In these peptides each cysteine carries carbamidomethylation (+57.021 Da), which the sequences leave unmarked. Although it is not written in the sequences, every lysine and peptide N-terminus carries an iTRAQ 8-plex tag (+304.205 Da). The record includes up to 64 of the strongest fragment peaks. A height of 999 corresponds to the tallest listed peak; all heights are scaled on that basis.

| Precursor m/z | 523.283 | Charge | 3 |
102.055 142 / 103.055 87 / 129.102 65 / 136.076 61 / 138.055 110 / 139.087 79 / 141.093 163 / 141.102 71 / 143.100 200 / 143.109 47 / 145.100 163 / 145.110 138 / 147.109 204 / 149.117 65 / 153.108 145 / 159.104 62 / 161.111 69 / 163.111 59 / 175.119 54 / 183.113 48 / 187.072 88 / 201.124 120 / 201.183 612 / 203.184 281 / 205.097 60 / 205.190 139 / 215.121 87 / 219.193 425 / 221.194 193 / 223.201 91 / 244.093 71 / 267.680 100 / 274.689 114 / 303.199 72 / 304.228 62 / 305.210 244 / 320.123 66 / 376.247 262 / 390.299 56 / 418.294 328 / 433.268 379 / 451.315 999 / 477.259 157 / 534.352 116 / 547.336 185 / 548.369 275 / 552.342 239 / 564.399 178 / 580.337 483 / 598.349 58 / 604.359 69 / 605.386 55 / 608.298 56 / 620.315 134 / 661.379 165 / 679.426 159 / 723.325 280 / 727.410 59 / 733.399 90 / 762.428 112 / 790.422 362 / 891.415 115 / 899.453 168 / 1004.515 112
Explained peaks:
| m/z | ion |
|---|---|
| 451.315 | y(1) |
| 598.349 | y(2) |
| 376.247 | b(1) |
| 433.268 | b(2) |
| 580.337 | b(3) |
| 727.410 | b(4) |
| 899.453 | b(6) |
| 534.352 | y(2)-CH4SO |
| 605.386 | y(3)-CH4SO |
| 552.342 | a(3) |
| 244.093 | int(GDA) |
| 320.123 | int(FGD) |
| 305.210 | tag ion |
Sequence: AGFFGDAM(+15.99)K (99%)
PTMs: oxidation on M8; Chemical formula: C57[13C]14H110N16[15N]2O19S; Calculated monoisotopic mass: 1566.8326 Da; Cleavages seen: 7 of 8; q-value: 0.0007; Species: Homo sapiens; Observed mass: 1566.827 Da

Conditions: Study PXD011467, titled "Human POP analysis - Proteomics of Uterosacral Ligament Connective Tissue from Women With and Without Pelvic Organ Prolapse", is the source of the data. The specimen is from Homo sapiens. The sample: material: uterosacral ligament connective tissue. enzyme=trypsin. Measurements were performed with Q Exactive as the instrument.